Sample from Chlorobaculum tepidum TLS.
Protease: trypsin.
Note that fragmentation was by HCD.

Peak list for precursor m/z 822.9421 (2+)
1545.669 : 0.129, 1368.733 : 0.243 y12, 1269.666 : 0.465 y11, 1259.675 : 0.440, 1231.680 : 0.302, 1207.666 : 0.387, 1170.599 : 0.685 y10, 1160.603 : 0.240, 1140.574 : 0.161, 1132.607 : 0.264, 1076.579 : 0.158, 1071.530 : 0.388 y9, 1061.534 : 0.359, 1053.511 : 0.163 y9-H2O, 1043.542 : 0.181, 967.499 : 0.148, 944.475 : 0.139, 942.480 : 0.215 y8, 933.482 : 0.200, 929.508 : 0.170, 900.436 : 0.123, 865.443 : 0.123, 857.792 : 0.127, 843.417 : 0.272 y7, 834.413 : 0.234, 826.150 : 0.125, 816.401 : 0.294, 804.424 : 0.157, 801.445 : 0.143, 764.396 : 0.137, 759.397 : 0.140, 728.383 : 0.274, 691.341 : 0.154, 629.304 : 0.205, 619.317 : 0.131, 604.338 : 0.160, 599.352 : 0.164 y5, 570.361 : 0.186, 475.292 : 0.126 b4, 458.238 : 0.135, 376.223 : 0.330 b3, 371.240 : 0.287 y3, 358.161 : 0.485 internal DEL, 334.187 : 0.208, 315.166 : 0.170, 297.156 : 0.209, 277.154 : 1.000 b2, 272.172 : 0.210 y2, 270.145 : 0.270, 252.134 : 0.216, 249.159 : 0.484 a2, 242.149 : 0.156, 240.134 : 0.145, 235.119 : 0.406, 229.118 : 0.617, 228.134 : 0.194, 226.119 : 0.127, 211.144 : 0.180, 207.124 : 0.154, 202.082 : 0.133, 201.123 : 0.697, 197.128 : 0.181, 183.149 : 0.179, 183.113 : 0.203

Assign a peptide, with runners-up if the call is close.
YLVVVEVDELDVPR (high)

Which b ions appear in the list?
b2, b3 and b4.

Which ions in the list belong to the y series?
y2, y3, y5, y7, y8, y9, y10, y11 and y12.

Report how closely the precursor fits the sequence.
m/z (calc) = 822.9458; error = -4.5 ppm.